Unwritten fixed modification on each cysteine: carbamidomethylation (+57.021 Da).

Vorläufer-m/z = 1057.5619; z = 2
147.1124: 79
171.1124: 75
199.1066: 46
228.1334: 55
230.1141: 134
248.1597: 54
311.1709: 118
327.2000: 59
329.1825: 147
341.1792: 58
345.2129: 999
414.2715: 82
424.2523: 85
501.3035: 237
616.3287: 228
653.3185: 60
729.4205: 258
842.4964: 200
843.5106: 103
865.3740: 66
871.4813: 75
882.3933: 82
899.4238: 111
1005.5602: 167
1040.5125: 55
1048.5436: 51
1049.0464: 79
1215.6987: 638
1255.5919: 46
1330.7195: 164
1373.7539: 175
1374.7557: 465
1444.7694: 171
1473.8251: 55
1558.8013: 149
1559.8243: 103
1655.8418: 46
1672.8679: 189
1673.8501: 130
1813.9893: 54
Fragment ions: y1 +K (147.1124), y2 +T (248.1597), y3 +P (345.2129), y5 +GV (501.3035), y6 +D (616.3287), y7 +I (729.4205), y8 +I (842.4964), y9 +Y (1005.5602), y11 +PL (1215.6987), y12 +D (1330.7195), y13 +N (1444.7694), y14 +N (1558.8013), y15 +N (1672.8679), b2 +GI (171.1124), b3 +G (228.1334), b4 +T (329.1825), b9 (899.4238), y3-H2O (327.2000), y15-NH3 (1655.8418), b4-H2O (311.1709), b5-H2O (424.2523), b7-NH3 (653.3185), b9-NH3 (882.3933), b12-NH3 (1255.5919), precursor-H2O(2+) (1048.5436), precursor-NH3(2+) (1049.0464), internal-PT (199.1066)
ID: GIGTLNNNDPLYIIDGVPTK (prob. 99%)
Chemical formula: C94H152N24O31
Calculated monoisotopic mass: 2113.1055 Da
Bond coverage: 16 of 19
Measured neutral mass: 2113.109 Da

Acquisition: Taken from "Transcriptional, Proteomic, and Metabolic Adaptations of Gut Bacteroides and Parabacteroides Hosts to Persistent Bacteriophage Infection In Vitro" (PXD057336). Digestion was done with trypsin. Peptides were fragmented with HCD and the spectra were recorded on Orbitrap Exploris 480.